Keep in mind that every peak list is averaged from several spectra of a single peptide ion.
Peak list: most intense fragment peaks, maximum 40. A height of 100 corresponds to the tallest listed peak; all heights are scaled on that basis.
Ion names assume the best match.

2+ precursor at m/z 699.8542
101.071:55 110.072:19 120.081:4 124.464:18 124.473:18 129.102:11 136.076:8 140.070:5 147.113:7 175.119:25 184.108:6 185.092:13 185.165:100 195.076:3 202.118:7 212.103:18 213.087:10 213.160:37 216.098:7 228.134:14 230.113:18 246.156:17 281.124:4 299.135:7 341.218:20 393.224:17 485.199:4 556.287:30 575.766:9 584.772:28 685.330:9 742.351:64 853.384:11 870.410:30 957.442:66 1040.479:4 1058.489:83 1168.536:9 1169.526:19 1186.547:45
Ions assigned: 175.119 y1 | 246.156 y2 | 393.224 y3 | 556.287 y4 | 685.330 y5 | 742.351 y6 | 870.410 y7 | 957.442 y8 | 1058.489 y9 | 1186.547 y10 | 213.160 b2 | 341.218 b3 | 853.384 y7-NH3 | 1040.479 y9-H2O | 1168.536 y10-H2O | 1169.526 y10-NH3 | 584.772 y10-H2O^2+ | 185.165 a2 | 202.118 int QT-CO | 212.103 int QT-H2O | 216.098 int SQ | 228.134 int VQ | 230.113 int QT | 101.071 Q immonium | 120.081 F immonium | 136.076 Y immonium
ID: LVQTSQGEYFAR
How sure: firm, 99%
Modifications: none; Calculated monoisotopic mass: 1397.6939 Da; Cleavages seen: 10 of 11; Residues whose order the peaks leave open: L1-V2

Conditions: Source species: Escherichia coli. Dissociation method: HCD.